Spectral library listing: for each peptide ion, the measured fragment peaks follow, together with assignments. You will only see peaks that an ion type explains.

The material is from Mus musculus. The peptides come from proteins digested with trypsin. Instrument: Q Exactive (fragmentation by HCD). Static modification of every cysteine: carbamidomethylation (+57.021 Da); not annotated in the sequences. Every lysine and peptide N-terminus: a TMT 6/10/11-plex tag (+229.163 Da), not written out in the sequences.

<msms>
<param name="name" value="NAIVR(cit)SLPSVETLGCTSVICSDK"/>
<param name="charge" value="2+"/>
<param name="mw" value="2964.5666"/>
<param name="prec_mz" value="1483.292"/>
<productMz>167.082 185.092 201.124 230.170 316.219 344.214 376.276 387.256 413.202 415.251 491.304 500.340 511.306 528.335 578.334 599.405 627.403 738.365 767.459 784.484 843.527 851.447 853.509 854.499 871.522 966.590 984.605 1037.548 1355.646</productMz>
<rel>6 3 2 60 18 67 49 36 2 100 5 20 5 87 5 2 39 9 5 2 2 9 12 8 11 5 5 2 4</rel>
<assignment>"internal-PS-18" "internal-PS" "internal-SL" "whole tag" "a1" "b1" "y1" "a2" "internal-PSVE" "b2" "y2" "a3" "b3-17" "b3" "y3" "a4" "b4" "y4" "b5-17" "b5" "a6" "y5" "b6-18" "b6-17" "b6" "b7-18" "b7" "y7" "y10"</assignment>
</msms>
Certainty: fairly confident